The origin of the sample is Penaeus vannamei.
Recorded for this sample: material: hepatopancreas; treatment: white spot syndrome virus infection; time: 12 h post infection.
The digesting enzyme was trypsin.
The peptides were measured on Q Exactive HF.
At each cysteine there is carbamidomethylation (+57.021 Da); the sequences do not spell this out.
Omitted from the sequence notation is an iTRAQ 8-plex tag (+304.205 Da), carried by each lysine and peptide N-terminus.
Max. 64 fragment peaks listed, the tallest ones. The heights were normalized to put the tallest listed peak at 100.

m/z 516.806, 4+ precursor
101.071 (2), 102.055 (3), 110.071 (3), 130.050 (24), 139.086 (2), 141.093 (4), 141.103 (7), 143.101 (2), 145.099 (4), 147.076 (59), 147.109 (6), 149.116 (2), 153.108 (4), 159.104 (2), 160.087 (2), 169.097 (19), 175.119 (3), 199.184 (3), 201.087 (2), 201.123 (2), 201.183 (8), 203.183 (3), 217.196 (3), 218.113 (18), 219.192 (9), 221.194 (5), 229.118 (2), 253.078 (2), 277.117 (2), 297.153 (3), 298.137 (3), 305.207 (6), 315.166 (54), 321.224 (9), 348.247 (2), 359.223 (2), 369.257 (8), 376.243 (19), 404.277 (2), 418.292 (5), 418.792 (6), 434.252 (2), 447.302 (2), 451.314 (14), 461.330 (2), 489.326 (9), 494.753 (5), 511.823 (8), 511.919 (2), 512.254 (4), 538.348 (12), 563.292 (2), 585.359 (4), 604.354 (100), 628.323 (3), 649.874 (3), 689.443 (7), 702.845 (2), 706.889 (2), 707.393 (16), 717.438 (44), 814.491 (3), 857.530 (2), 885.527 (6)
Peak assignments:
m/z 102.055: Imm-E
m/z 369.257: b1++
m/z 418.792: b2++
m/z 447.302: b3++
m/z 451.314: y1
m/z 511.823: b4++
m/z 538.348: y2
m/z 585.359: b5++
m/z 649.874: b6++
m/z 707.393: b7++
Likeliest peptide: KVGEFEDLSK, probability 0.90
Modifications: only the fixed ones | Calculated monoisotopic mass: 2063.2031 Da | Matched intensity: 13% | Bonds covered: 9 of 9 | Organism: Penaeus vannamei | Measured neutral mass: 2063.195 Da | Order not fixed by the main ion series: none